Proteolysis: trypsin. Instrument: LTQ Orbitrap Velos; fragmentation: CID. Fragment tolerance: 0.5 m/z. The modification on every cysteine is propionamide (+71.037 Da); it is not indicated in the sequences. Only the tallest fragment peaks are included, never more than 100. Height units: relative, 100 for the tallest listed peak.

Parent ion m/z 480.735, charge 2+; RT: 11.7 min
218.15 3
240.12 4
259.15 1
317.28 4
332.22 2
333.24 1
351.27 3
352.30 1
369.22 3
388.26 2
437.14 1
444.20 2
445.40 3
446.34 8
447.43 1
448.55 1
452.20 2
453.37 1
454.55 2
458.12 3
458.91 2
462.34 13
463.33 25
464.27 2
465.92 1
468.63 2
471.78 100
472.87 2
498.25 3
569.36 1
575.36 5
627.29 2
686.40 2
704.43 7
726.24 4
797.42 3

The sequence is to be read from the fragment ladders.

Precursor m/z = 480.735, charge = 2+, neutral mass = 959.455 Da.

y series from the C-terminal end, starting value H2O + H+ (19.018):
y2 218.15: +199.13 = a gap, perhaps A + K/Q
y3 317.28: +99.13 = V
y4 446.34: +129.06 = E
y5 575.36: +129.02 = E
y6 704.43: +129.07 = E
Whole peptide (MH+) minus the last y ion: 256.03 = maybe K/Q + K/Q

Sequence with mass gaps: {256.03}EEEV{199.13}.

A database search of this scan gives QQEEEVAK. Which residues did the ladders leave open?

256.03: QQ, 256.117 by calculation
199.13: AK, 199.132 by calculation
The whole peptide comes to 959.456 Da, against 959.455 measured.

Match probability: 0.99
Annotated peaks:
y2	218.15
y3	317.28
y4	446.34
y5	575.36
y6	704.43
b2-NH3	240.12
b3-NH3	369.22
b4-NH3	498.25
b5-NH3	627.29
b6-NH3	726.24
b7-NH3	797.42
precursor-H2O++	471.78
y4 13C	447.43